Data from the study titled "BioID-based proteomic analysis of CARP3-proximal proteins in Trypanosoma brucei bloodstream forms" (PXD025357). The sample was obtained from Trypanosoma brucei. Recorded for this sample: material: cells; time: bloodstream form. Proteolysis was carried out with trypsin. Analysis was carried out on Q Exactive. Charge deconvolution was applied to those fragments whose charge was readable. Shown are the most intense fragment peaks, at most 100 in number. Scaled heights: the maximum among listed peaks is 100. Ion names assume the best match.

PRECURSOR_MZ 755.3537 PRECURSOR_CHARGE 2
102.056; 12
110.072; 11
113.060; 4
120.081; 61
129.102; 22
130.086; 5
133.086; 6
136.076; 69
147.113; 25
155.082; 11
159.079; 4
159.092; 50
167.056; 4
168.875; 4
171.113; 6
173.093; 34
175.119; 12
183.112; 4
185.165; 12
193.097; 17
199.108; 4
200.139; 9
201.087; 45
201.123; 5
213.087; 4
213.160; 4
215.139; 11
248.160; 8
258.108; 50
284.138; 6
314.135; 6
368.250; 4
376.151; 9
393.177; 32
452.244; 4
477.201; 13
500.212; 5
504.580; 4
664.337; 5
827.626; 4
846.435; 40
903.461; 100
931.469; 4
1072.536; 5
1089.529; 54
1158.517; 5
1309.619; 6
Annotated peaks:
E immonium: 102.056
y1-H2O: 129.102
y1-NH3: 130.086
Y immonium: 136.076
y1: 147.113
internal-GP: 155.082
W immonium: 159.092
a2: 173.093
internal-VT-H2O: 183.112
b2: 201.087
internal-VT: 201.123
y2: 248.160
b3: 258.108
internal-PW: 284.138
internal-PWSE: 500.212
y7: 846.435
y8: 903.461
y9: 1089.529
y11: 1309.619
Interpretation: AEGYWGPWSEVTK
Confidence in the match: firm
PTMs: none
Chemical formula: C71H96N16O21
Calculated monoisotopic mass: 1508.6936 Da
Mass error: -0.5 ppm
Protein match: Fibronectin type-III domain-containing protein (Tb09.160.0650, Q38FX4)
Organism: Trypanosoma brucei